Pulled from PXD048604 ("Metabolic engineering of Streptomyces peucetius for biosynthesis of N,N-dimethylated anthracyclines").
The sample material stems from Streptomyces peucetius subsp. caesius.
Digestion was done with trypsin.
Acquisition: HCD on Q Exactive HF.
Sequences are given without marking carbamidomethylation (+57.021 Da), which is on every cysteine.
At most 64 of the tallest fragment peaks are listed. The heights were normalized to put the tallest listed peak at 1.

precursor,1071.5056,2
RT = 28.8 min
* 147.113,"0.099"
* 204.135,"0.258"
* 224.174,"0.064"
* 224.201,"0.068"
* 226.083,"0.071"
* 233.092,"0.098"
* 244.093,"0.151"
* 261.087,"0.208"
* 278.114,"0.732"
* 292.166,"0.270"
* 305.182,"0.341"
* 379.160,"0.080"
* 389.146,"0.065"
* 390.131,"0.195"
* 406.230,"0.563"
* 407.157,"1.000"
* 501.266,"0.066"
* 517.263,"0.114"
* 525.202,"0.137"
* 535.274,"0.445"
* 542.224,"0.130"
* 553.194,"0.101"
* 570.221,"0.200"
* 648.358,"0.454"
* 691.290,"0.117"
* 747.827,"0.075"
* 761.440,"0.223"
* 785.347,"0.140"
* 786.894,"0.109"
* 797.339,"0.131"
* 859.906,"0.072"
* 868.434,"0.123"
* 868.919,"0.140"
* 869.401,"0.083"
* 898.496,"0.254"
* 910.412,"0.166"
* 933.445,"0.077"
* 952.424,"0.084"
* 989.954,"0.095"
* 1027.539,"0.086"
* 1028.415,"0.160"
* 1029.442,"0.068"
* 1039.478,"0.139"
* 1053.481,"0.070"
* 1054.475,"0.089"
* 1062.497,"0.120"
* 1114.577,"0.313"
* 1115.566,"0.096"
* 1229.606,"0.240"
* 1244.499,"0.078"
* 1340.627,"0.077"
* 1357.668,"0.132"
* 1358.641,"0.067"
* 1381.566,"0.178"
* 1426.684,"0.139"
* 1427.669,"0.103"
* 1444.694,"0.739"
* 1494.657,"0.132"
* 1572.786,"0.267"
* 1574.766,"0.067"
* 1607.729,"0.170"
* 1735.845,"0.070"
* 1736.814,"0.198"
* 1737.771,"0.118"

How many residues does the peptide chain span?
Its length is 18 residues.

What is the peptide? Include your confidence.
YNEYKSQDSEHLLETTGK [very high]

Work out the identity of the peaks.
y1	147.11
y2	204.14
y3	305.18
y4	406.23
y5	535.27
y6	648.36
y7	761.44
y8	898.50
y9	1027.54
y10	1114.58
y11	1229.61
y12	1357.67
y13	1444.69
y14	1572.79
y14²⁺	786.89
y15	1735.85
y15²⁺	868.43
b2	278.11
b3	407.16
b4	570.22
b6	785.35
b10	1244.50
b11	1381.57
b11²⁺	691.29
b12	1494.66
b12²⁺	747.83
b13	1607.73
y5-H2O	517.26
y12-NH3	1340.63
y13-H2O	1426.68
y13-NH3	1427.67
y15-NH3²⁺	859.91
b2-NH3	261.09
b3-H2O	389.15
b3-NH3	390.13
b4-NH3	553.19
b15-H2O²⁺	910.41
a3	379.16
a4	542.22
p-H2O²⁺	1062.50
internal NE-H2O	226.08
internal NE	244.09
internal YK	292.17

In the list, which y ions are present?
y1, y2, y3, y4, y5, y6, y7, y8, y9, y10, y11, y12, y13, y14 and y15.

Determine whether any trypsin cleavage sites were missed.
1 left uncut: after K5.

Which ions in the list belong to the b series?
b2, b3, b4, b6, b10, b11, b12 and b13.